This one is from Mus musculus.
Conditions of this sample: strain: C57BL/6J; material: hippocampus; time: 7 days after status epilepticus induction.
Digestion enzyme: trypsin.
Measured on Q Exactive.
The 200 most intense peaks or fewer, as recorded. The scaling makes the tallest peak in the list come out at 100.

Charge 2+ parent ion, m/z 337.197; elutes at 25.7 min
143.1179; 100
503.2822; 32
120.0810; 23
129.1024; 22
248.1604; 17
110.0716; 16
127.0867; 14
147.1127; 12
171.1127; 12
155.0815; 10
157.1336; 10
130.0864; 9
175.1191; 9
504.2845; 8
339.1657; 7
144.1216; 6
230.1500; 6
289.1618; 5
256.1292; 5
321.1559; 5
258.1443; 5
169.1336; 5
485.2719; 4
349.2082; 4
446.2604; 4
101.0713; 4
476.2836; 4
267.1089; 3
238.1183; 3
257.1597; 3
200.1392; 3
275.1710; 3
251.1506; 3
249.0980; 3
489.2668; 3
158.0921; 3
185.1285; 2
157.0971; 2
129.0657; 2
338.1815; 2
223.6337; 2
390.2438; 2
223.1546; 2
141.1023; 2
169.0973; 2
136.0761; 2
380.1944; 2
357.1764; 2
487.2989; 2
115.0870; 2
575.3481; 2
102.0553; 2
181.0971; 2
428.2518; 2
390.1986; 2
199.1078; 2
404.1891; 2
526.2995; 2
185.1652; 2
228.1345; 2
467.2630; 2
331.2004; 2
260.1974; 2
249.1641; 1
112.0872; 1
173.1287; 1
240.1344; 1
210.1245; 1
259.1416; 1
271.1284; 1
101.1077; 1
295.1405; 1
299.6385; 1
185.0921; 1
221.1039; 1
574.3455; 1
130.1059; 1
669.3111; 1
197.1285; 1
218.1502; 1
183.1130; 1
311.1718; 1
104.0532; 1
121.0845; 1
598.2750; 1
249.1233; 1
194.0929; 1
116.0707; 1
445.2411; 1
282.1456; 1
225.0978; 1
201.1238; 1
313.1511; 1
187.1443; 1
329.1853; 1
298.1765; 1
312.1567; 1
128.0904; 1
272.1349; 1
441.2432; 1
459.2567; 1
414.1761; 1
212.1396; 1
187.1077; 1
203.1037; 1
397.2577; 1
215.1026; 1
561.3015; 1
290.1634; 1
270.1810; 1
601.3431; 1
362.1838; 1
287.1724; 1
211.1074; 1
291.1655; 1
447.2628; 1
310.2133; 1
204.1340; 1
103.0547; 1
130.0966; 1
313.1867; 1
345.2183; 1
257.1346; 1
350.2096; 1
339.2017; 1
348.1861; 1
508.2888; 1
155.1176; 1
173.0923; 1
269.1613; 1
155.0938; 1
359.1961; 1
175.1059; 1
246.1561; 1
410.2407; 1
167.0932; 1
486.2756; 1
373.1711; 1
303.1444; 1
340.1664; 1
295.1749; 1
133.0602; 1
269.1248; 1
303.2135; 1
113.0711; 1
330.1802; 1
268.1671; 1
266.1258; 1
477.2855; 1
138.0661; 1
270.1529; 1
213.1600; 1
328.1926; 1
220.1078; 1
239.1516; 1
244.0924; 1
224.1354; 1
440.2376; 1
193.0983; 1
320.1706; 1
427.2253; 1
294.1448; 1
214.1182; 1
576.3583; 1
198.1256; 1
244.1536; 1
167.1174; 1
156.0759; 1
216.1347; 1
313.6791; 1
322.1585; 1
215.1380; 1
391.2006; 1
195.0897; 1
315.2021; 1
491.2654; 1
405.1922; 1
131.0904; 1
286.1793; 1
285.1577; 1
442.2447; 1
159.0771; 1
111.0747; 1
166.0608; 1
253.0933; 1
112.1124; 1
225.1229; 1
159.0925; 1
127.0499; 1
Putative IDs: {"GIGPTTK": 0.95}
Mods: none; Formula: C29H52N8O10; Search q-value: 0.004; From protein: Tenascin-R (Tnr, Q8BYI9); Location: 644-650; Species: Mus musculus; Observed mass: 672.379 Da; Stretches of unproven order: G1-I2
Fragment ions:
- 101.1077: immonium K
- 127.0867: int GP-CO
- 128.0904: int GP-CO+i
- 129.1024: y(1)-H2O
- 130.0864: y(1)-NH3
- 130.1059: y(1)-H2O+i
- 131.0904: y(1)-NH3+i
- 143.1179: a(2)
- 144.1216: a(2)+i
- 147.1127: y(1)
- 155.0815: int GP
- 171.1127: b(2)
- 175.1059: int TT-CO
- 181.0971: int PT-H2O
- 185.0921: int TT-H2O
- 199.1078: int PT
- 200.1392: a(3)
- 203.1037: int TT
- 210.1245: b(3)-H2O
- 223.6337: y(4)(2+)
- 224.1354: y(4)(2+)+i
- 228.1345: b(3)
- 230.1500: y(2)-H2O
- 238.1183: int GPT-H2O
- 248.1604: y(2)
- 249.1641: y(2)+i
- 256.1292: int GPT
- 257.1346: int GPT+i
- 268.1671: int IGP
- 328.1926: precursor-H2O(2+)
- 331.2004: y(3)-H2O
- 349.2082: y(3)
- 350.2096: y(3)+i
- 357.1764: int GPTT
- 428.2518: y(4)-H2O
- 446.2604: y(4)
- 447.2628: y(4)+i
- 485.2719: y(5)-H2O
- 486.2756: y(5)-H2O+i
- 503.2822: y(5)
- 504.2845: y(5)+i
Apparently also in the isolation window: PVKGGSK, 2+, precursor 336.71. Ions: b(2) 197.1285, y(3) 291.1655, y(4) 348.1861, y(5) 476.2836, b(6) 526.2995, y(6) 575.3481